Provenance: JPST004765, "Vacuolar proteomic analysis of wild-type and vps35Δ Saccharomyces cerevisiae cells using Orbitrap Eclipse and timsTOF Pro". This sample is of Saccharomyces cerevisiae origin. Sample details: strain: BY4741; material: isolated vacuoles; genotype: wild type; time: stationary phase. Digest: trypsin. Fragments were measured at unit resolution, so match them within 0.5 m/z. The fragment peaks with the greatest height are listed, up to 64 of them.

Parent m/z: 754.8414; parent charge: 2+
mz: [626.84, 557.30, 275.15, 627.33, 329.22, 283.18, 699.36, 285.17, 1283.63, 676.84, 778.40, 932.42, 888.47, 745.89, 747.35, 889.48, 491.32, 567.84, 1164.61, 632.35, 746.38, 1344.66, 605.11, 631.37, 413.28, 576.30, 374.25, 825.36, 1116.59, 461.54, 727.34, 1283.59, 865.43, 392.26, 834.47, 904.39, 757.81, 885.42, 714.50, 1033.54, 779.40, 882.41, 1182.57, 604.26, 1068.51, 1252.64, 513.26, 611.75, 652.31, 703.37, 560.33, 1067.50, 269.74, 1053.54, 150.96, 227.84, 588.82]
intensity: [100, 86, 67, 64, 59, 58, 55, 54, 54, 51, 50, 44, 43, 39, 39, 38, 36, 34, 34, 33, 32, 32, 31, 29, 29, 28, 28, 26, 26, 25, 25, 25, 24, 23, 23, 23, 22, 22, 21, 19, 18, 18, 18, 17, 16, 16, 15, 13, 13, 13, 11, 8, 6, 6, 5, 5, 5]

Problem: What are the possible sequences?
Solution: GVGDLDSSM[Oxidation]AWQAR
Confidence in the match: very strong

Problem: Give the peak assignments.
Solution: b4 at 329.22, y3 at 374.25, b6 at 557.30, y4 at 560.33, y5 at 631.37, y12++ at 676.84, a8 at 703.37, prec-H2O++ at 745.89, y6 at 778.40, y6 isotope at 779.40, y7 at 865.43, y9 at 1067.50